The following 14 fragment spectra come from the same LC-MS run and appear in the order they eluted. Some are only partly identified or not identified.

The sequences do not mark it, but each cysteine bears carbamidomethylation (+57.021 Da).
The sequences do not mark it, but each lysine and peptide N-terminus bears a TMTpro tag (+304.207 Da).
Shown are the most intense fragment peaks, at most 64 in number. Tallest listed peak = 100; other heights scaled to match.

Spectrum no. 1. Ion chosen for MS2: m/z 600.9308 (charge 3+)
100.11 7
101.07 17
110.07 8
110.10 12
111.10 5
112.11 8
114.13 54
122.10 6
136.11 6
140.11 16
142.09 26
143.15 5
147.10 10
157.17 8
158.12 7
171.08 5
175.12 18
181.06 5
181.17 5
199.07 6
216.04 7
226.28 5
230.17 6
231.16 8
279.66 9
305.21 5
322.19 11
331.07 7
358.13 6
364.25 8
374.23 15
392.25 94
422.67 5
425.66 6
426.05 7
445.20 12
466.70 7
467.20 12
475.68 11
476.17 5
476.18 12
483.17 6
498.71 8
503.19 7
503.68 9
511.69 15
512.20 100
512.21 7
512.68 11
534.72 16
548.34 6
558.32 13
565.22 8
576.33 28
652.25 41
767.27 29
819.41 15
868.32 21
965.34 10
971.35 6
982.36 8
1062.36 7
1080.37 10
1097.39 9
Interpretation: SPSQDNTDSY(ph)FR
Estimated confidence: very strong
Other candidates: -
Annotation:
| m/z | ion |
|---|---|
| 101.07 | Q immonium |
| 175.12 | y1 |
| 216.04 | Y(ph) immonium |
| 305.21 | cleaved tag |
| 322.19 | y2 |
| 358.13 | int(QDN) |
| 364.25 | a1 |
| 392.25 | b1 |
| 425.66 | y6-H2O^2+ |
| 483.17 | y7-NH3^2+ |
| 548.34 | a3 |
| 558.32 | b3-H2O |
| 565.22 | y3 |
| 576.33 | b3 |
| 652.25 | y4 |
| 767.27 | y5 |
| 819.41 | b5 |
| 868.32 | y6 |
| 965.34 | y7-NH3 |
| 982.36 | y7 |
| 1080.37 | y8-NH3 |
| 1097.39 | y8 |

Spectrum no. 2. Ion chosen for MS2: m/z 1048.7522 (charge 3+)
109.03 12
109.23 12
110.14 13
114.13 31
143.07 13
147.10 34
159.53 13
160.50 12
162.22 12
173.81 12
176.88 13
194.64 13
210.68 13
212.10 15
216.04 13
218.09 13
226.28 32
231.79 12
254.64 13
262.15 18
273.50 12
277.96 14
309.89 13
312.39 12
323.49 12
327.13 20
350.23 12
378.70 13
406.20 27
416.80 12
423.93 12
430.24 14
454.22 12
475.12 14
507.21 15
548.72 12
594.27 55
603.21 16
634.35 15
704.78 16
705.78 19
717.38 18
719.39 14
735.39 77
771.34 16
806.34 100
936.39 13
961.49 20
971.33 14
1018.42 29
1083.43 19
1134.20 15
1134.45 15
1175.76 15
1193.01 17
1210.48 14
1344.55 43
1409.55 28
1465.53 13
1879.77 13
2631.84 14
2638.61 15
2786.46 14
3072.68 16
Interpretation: QNSTPESDY(ph)DNTPNDM(ox)EPDGMGSSR
Estimated confidence: moderate
Other candidates: QNSTPES(ph)DYDNTPNDM(ox)EPDGMGSSR (very weak)
Annotation (best match):
| m/z | ion |
|---|---|
| 216.04 | Y(ph) immonium |
| 262.15 | y2 |
| 327.13 | int(PND) |
| 406.20 | y4 |
| 594.27 | y6 |
| 603.21 | int(PNDM(ox)E) |
| 634.35 | b3 |
| 704.78 | y13^2+ |
| 717.38 | b4-H2O |
| 735.39 | b4 |
| 806.34 | y8 |
| 961.49 | b6 |
| 1018.42 | y10-CH4SO |
| 1344.55 | y13-CH4SO |

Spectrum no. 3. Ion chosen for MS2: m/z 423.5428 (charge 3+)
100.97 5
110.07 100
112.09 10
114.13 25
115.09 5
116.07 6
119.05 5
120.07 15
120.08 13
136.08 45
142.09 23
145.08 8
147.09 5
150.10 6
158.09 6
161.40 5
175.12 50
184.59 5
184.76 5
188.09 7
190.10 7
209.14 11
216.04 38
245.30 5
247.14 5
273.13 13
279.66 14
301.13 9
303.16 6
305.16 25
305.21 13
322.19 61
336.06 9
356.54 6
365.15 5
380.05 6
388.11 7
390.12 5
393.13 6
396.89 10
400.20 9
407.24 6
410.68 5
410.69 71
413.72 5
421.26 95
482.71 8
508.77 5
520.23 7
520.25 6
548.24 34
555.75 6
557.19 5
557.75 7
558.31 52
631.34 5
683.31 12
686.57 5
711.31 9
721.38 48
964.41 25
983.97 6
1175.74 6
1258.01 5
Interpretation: none found

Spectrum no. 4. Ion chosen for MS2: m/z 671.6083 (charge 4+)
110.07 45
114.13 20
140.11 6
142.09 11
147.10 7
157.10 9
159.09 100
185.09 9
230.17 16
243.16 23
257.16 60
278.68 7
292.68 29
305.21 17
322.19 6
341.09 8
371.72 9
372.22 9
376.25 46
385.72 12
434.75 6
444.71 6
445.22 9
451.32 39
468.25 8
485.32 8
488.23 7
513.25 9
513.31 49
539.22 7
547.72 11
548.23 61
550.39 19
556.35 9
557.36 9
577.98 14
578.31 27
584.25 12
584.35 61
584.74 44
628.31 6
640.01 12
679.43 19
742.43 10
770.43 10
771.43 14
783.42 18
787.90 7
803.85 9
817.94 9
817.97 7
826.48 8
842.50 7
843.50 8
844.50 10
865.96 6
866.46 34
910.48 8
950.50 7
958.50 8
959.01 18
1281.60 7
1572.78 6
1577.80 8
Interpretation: AHAWPSPY(ph)KDYEVK
Estimated confidence: moderate
Other candidates: AHAWPS(ph)PYKDYEVK (very weak)
Annotation (best match):
| m/z | ion |
|---|---|
| 110.07 | H immonium |
| 157.10 | int(PS-CO) |
| 159.09 | W immonium |
| 185.09 | int(PS) |
| 257.16 | b2^2+ |
| 292.68 | b3^2+ |
| 305.21 | cleaved tag |
| 341.09 | int(PY(ph)) |
| 376.25 | b1 |
| 385.72 | b4^2+ |
| 451.32 | y1 |
| 485.32 | a2 |
| 513.31 | b2 |
| 550.39 | y2 |
| 556.35 | a3 |
| 584.35 | b3 |
| 679.43 | y3 |
| 742.43 | a4 |
| 770.43 | b4 |
| 842.50 | y4 |

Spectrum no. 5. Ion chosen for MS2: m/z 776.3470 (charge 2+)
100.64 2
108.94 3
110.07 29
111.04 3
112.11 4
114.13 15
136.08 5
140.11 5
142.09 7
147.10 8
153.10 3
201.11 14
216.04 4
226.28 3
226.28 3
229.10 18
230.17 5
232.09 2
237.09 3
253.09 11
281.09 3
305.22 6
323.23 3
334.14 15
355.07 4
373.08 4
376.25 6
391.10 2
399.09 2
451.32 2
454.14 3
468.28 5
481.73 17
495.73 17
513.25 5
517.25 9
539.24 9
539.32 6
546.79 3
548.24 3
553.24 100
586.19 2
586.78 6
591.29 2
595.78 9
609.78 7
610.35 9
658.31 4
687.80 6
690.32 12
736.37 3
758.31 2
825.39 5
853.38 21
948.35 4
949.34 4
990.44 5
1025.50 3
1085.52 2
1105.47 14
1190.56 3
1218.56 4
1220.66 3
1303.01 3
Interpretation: YAAY(ph)HDLPMS
Estimated confidence: very strong
Other candidates: -
Annotation:
| m/z | ion |
|---|---|
| 110.07 | H immonium |
| 136.08 | Y immonium |
| 201.11 | int(PM-CO) |
| 216.04 | Y(ph) immonium |
| 229.10 | int(PM) |
| 237.09 | y2 |
| 253.09 | int(HD) |
| 305.22 | cleaved tag |
| 334.14 | y3 |
| 468.28 | b1 |
| 495.73 | b5^2+ |
| 539.32 | b2 |
| 553.24 | b6^2+ |
| 609.78 | b7^2+ |
| 610.35 | b3 |
| 658.31 | b8^2+ |
| 825.39 | a4 |
| 853.38 | b4 |
| 990.44 | b5 |
| 1105.47 | b6 |
| 1190.56 | a7 |
| 1218.56 | b7 |

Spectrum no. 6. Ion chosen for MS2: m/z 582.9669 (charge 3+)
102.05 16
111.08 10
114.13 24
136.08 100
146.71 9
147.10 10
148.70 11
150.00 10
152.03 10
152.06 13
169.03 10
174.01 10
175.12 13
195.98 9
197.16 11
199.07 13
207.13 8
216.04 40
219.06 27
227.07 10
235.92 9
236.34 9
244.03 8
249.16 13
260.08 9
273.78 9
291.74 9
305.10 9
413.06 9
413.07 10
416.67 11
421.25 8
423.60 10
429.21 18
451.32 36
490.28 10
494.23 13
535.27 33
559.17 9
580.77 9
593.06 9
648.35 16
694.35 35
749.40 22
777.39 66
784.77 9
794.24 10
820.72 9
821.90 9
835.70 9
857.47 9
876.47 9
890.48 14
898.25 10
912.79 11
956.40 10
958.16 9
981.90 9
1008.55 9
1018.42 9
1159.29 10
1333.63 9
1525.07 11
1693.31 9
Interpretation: DDLELYY(ph)K
Estimated confidence: strong
Other candidates: -
Annotation:
| m/z | ion |
|---|---|
| 102.05 | E immonium |
| 136.08 | Y immonium |
| 216.04 | Y(ph) immonium |
| 429.21 | y3^2+ |
| 451.32 | y1 |
| 535.27 | b2 |
| 648.35 | b3 |
| 694.35 | y2 |
| 749.40 | a4 |
| 777.39 | b4 |
| 890.48 | b5 |

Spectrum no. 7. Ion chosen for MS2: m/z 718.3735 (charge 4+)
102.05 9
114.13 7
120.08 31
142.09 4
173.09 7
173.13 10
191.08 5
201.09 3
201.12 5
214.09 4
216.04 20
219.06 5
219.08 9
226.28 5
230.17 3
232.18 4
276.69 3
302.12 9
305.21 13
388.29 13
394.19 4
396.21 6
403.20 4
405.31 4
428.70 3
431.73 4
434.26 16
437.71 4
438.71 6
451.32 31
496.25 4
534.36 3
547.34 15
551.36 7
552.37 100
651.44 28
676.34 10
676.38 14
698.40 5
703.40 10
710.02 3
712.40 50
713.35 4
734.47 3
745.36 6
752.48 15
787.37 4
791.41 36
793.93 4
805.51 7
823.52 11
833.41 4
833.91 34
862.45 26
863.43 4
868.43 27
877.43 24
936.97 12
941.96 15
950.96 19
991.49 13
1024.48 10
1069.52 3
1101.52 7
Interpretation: EIEDAEKY(ph)SFM(ox)ATVTK
Estimated confidence: strong
Other candidates: -
Annotation:
| m/z | ion |
|---|---|
| 102.05 | E immonium |
| 120.08 | F immonium |
| 173.09 | int(AT) |
| 173.13 | int(TV-CO) |
| 191.08 | int(M(ox)A-CO) |
| 201.09 | int(AE) |
| 201.12 | int(TV) |
| 216.04 | Y(ph) immonium |
| 219.08 | int(M(ox)A) |
| 276.69 | y2^2+ |
| 305.21 | cleaved tag |
| 434.26 | b1 |
| 451.32 | y1 |
| 534.36 | y2-H2O |
| 547.34 | b2 |
| 552.37 | y2 |
| 651.44 | y3 |
| 676.34 | int(KY(ph)) |
| 676.38 | b3 |
| 703.40 | b7-H2O^2+ |
| 712.40 | b7^2+ |
| 734.47 | y4-H2O |
| 752.48 | y4 |
| 791.41 | b4 |
| 805.51 | y5-H2O |
| 823.52 | y5 |
| 833.91 | b8^2+ |
| 862.45 | b5 |
| 868.43 | b9-H2O^2+ |
| 877.43 | b9^2+ |
| 941.96 | b10-H2O^2+ |
| 950.96 | b10^2+ |
| 991.49 | b6 |
| 1024.48 | b11^2+ |
| 1101.52 | b13-H2O^2+ |

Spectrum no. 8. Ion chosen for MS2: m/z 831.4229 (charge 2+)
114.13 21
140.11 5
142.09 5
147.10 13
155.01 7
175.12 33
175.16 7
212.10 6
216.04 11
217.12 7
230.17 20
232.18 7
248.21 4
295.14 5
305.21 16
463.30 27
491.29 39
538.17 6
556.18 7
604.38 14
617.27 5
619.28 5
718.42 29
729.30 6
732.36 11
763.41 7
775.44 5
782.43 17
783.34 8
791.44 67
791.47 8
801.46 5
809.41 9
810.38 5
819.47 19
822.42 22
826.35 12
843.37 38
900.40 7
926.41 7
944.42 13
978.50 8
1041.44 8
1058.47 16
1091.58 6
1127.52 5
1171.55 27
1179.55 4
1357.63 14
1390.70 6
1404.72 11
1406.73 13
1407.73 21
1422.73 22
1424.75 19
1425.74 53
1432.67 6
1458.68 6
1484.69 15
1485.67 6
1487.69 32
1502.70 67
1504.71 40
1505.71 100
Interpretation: WLNTPNTY(ph)LR
Estimated confidence: very strong
Other candidates: -
Annotation:
| m/z | ion |
|---|---|
| 175.12 | y1 |
| 216.04 | Y(ph) immonium |
| 305.21 | cleaved tag |
| 463.30 | a1 |
| 491.29 | b1 |
| 556.18 | int(PNTY(ph)) |
| 604.38 | b2 |
| 718.42 | b3 |
| 729.30 | y5-NH3 |
| 782.43 | p-H3PO4^2+ |
| 791.47 | a4 |
| 801.46 | b4-H2O |
| 819.47 | b4 |
| 822.42 | p-H2O^2+ |
| 826.35 | y6-NH3 |
| 843.37 | y6 |
| 926.41 | y7-H2O |
| 944.42 | y7 |
| 1041.44 | y8-NH3 |
| 1058.47 | y8 |
| 1171.55 | y9 |

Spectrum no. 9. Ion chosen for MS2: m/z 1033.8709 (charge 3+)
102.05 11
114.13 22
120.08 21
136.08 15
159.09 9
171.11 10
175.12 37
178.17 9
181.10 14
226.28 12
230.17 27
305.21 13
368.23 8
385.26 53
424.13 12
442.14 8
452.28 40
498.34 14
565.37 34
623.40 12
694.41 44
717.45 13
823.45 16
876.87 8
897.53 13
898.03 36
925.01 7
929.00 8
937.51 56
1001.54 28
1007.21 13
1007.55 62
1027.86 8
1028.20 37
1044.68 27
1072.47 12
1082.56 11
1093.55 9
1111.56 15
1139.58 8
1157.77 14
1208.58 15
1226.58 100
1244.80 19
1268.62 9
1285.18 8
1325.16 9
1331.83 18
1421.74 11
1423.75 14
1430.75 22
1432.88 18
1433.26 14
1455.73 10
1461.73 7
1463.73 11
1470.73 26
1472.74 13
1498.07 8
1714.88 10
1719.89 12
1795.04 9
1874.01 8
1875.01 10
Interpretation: FLEENSSDPTY(ph)TSSLGGKIPIR
Estimated confidence: moderate
Other candidates: FLEENSSDPT(ph)YTSSLGGKIPIR (very weak)
Annotation (best match):
| m/z | ion |
|---|---|
| 102.05 | E immonium |
| 120.08 | F immonium |
| 136.08 | Y immonium |
| 171.11 | int(LG) |
| 175.12 | y1 |
| 305.21 | cleaved tag |
| 368.23 | y3-NH3 |
| 385.26 | y3 |
| 424.13 | int(PTY(ph)-H2O) |
| 442.14 | int(PTY(ph)) |
| 452.28 | b1 |
| 498.34 | y4 |
| 565.37 | b2 |
| 694.41 | b3 |
| 823.45 | b4 |
| 929.00 | y14-NH3^2+ |
| 1027.86 | p-H2O^3+ |
| 1028.20 | p-NH3^3+ |
| 1044.68 | y7 |
| 1093.55 | b7-H2O |
| 1111.56 | b7 |
| 1157.77 | y8 |
| 1208.58 | b8-H2O |
| 1226.58 | b8 |
| 1244.80 | y9 |
| 1331.83 | y10 |
| 1432.88 | y11 |
| 1874.01 | y14 |
| 1875.01 | y14 13C |

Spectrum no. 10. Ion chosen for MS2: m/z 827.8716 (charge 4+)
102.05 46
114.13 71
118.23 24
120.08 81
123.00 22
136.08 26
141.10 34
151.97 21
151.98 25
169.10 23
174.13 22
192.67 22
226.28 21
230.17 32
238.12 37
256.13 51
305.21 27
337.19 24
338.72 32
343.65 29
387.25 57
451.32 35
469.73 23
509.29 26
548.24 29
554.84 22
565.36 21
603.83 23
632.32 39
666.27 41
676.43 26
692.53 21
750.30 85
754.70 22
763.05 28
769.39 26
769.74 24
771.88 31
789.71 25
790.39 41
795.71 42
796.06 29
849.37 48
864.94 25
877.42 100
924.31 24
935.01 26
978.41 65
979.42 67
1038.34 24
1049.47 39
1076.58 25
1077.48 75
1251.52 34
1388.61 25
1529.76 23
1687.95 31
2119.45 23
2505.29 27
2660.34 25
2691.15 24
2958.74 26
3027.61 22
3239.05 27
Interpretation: Y(ph)SDVEVPASVTGYSFASDGDSGTCSPLR
Estimated confidence: strong
Other candidates: -
Annotation:
| m/z | ion |
|---|---|
| 102.05 | E immonium |
| 120.08 | F immonium |
| 136.08 | Y immonium |
| 238.12 | int(PAS-H2O) |
| 256.13 | int(PAS) |
| 305.21 | cleaved tag |
| 548.24 | b1 |
| 632.32 | y5 |
| 750.30 | b3 |
| 790.39 | y7 |
| 849.37 | b4 |
| 877.42 | y8 |
| 978.41 | b5 |
| 979.42 | b5 13C |
| 1049.47 | y10 |
| 1077.48 | b6 |
| 1251.52 | y12 |

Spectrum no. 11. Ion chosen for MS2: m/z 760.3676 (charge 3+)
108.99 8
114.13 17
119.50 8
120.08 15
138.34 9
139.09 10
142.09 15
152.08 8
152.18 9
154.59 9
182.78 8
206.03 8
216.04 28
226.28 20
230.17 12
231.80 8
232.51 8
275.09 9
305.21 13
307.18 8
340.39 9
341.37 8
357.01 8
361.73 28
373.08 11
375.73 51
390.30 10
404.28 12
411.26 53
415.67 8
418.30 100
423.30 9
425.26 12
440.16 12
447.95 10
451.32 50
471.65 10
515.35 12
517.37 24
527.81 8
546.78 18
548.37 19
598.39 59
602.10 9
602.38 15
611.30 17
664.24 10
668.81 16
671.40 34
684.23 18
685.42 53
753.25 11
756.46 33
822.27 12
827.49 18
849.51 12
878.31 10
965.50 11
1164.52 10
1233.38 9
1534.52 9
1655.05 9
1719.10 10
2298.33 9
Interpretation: LPSS(ph)PVY(ph)EDAASFK
Estimated confidence: very strong
Other candidates: -
Annotation:
| m/z | ion |
|---|---|
| 120.08 | F immonium |
| 216.04 | Y(ph) immonium |
| 305.21 | cleaved tag |
| 390.30 | a1 |
| 418.30 | b1 |
| 440.16 | int(PVY(ph)) |
| 451.32 | y1 |
| 515.35 | b2 |
| 598.39 | y2 |
| 602.38 | b3 |
| 671.40 | b4-H3PO4 |
| 684.23 | int(PVY(ph)ED) |
| 685.42 | y3 |
| 756.46 | y4 |
| 827.49 | y5 |
| 965.50 | b6 |

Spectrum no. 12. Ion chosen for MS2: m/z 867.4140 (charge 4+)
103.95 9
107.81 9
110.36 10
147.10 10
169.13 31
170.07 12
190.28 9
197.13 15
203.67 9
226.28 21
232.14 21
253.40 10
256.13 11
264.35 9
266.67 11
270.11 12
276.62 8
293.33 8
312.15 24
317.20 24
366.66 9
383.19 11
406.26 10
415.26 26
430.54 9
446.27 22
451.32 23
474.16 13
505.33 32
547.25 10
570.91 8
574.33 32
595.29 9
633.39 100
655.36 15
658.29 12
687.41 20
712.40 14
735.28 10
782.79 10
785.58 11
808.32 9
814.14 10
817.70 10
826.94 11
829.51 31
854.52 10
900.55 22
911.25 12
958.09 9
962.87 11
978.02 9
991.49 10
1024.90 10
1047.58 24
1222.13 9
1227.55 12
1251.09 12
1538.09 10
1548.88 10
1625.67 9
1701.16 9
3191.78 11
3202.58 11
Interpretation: TVQPVAM(ox)GPDGLPVDASSVS(ph)NNY(ph)IQTLGR
Estimated confidence: moderate
Other candidates: -
Annotation:
| m/z | ion |
|---|---|
| 232.14 | y2 |
| 270.11 | int(GPD) |
| 312.15 | int(PVD) |
| 383.19 | int(PDGL) |
| 406.26 | b1 |
| 446.27 | y4 |
| 505.33 | b2 |
| 574.33 | y5 |
| 633.39 | b3 |
| 687.41 | y6 |
| 829.51 | b5 |
| 900.55 | b6 |
| 1047.58 | b7 |
| 1227.55 | y10-H3PO4 |

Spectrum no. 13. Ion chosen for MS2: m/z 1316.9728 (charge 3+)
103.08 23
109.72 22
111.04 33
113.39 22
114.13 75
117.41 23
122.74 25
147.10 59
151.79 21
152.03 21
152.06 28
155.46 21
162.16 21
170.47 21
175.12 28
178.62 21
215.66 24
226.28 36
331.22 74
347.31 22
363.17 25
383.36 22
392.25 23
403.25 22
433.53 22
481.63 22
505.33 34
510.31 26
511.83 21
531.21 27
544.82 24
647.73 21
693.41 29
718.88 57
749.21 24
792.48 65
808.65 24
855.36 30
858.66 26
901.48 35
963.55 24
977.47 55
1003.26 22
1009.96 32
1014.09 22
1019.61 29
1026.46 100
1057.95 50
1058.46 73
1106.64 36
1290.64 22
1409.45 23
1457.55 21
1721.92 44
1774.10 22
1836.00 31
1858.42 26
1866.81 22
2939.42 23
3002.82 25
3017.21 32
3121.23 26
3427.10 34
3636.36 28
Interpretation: SISTVNLSENSSVVIPPPDY(ph)LECLSM(ox)GAAADRR
Estimated confidence: strong
Other candidates: -
Annotation:
| m/z | ion |
|---|---|
| 175.12 | y1 |
| 331.22 | y2 |
| 392.25 | b1 |
| 505.33 | b2 |
| 693.41 | b4 |
| 792.48 | b5 |
| 1019.61 | b7 |
| 1057.95 | y18^2+ |
| 1058.46 | y18^2+ 13C |
| 1106.64 | b8 |
| 1721.92 | b14 |

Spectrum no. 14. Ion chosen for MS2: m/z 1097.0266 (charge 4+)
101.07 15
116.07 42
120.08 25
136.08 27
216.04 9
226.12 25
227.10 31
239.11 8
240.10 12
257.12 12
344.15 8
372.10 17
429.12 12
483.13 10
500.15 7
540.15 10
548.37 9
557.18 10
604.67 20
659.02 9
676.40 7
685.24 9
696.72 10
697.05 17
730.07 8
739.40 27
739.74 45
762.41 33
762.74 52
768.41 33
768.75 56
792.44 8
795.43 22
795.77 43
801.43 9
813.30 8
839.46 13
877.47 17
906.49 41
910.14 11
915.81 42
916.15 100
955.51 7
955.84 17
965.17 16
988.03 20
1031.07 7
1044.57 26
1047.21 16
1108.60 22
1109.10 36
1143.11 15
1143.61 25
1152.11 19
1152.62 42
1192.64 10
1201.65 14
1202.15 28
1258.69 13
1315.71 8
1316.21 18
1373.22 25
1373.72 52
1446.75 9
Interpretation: EKAEERPTFDYLQSVLDDFY(ph)TATEGQYQQQP
Estimated confidence: weak
Other candidates: EKAEERPTFDYLQSVLDDFYTATEGQY(ph)QQQP (weak)
Annotation (best match):
| m/z | ion |
|---|---|
| 101.07 | Q immonium |
| 116.07 | y1 |
| 120.08 | F immonium |
| 136.08 | Y immonium |
| 216.04 | Y(ph) immonium |
| 226.12 | y2-H2O |
| 227.10 | y2-NH3 |
| 344.15 | int(LDD) |
| 604.67 | b10^3+ |
| 659.02 | b11^3+ |
| 676.40 | b6^2+ |
| 696.72 | b12^3+ |
| 697.05 | b12^3+ 13C |
| 739.40 | b13^3+ |
| 739.74 | b13^3+ 13C |
| 768.41 | b14^3+ |
| 768.75 | b14^3+ 13C |
| 801.43 | b15^3+ |
| 877.47 | b17^3+ |
| 906.49 | b10^2+ |
| 915.81 | b18^3+ |
| 916.15 | b18^3+ 13C |
| 988.03 | b11^2+ |
| 1044.57 | b12^2+ |
| 1108.60 | b13^2+ |
| 1109.10 | b13^2+ 13C |
| 1143.11 | b14-H2O^2+ |
| 1143.61 | b14-NH3^2+ |
| 1152.11 | b14^2+ |
| 1152.62 | b14^2+ 13C |
| 1192.64 | b15-H2O^2+ |
| 1201.65 | b15^2+ |
| 1202.15 | b15^2+ 13C |
| 1315.71 | b17^2+ |
| 1316.21 | b17^2+ 13C |
| 1373.22 | b18^2+ |
| 1373.72 | b18^2+ 13C |
| 1446.75 | b19^2+ |

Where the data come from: This one is from Homo sapiens. Urea lysis, reduction/alkylation, trypsin digestion, C18 desalting, TMTpro labelling and pooling, anti-phosphotyrosine (4G10, PT-66) immunoprecipitation plus Fe-NTA enrichment; 140-min C18 nanoLC gradient, DDA on Orbitrap Exploris 480. The protease used was trypsin. Mass spectrometer: Orbitrap Exploris 480. Fragmentation method: HCD.